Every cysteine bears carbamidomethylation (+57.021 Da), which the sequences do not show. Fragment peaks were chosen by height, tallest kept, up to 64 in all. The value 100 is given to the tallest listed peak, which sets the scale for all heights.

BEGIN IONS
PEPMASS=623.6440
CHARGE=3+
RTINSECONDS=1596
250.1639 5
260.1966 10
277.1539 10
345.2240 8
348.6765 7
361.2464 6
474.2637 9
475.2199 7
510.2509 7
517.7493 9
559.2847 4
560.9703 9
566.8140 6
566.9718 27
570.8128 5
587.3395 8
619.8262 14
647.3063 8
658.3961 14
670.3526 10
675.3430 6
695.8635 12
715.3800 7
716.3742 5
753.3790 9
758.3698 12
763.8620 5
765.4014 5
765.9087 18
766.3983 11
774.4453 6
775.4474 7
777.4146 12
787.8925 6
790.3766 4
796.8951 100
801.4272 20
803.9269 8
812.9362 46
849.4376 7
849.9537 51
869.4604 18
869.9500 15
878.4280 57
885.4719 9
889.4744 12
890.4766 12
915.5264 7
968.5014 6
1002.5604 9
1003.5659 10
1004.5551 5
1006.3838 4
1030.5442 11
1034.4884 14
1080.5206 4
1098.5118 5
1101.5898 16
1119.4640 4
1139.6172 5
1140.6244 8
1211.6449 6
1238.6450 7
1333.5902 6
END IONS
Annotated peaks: 260.20 is y2+ +IK, 361.25 is y3+ +T, 695.86 is y11++, 753.38 is y12++ +D, 796.90 is y13++ +S, 878.43 is y14++ +Y, 277.15 is b2+ +IY, 787.89 is y13-H2O++
Proposed peptide: IYSDEEMREELLTIK (prob. 0.60) / IYSDEEMREELITIK (prob. 0.30)
Leucine and isoleucine cannot be told apart here.
Neutral mass: 1867.910 Da

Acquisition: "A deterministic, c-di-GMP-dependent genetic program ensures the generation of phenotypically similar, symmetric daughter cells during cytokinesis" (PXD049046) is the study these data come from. Sample: Myxococcus xanthus. Recorded for this sample: material: cells; treatment: biotin 100 µM and cephalexin 35 µg/ml; time: 4 h; medium: 1% CTT liquid medium; extract: streptavidin enrichment of biotinylated proteins, on-bead tryptic digest. Digestion of the proteins employed trypsin. Tandem mass spectra were obtained on Orbitrap Exploris 480 by means of HCD fragmentation.